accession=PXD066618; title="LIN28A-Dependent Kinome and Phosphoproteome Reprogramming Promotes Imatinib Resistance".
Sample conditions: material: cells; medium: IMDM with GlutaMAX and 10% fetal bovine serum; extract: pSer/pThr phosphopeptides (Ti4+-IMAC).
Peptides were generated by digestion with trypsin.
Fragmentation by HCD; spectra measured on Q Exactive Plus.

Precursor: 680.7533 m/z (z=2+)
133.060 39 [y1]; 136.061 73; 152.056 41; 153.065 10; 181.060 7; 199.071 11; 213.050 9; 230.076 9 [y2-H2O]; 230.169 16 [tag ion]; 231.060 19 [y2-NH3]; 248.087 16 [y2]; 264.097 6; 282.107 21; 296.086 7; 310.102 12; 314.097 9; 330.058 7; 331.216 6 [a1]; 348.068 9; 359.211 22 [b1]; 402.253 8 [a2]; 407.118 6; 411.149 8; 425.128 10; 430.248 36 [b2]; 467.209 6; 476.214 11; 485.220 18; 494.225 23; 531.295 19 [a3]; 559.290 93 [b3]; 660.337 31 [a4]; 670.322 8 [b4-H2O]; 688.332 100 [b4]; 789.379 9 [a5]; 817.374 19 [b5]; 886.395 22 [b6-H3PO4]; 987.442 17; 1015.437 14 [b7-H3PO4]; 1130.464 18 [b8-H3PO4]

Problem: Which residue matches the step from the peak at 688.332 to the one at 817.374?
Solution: The spacing of 129.042 matches glutamate (E), whose residue mass is 129.043.

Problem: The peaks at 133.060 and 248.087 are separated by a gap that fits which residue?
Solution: That is a gap of 115.027, so it matches aspartate (D) (residue mass 115.027).

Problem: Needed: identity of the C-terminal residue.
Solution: Residue: asparagine (N).

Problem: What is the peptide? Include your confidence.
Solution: (+229.16)-EAEEES(+79.97)EDN 99%

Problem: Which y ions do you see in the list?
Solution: y1 and y2.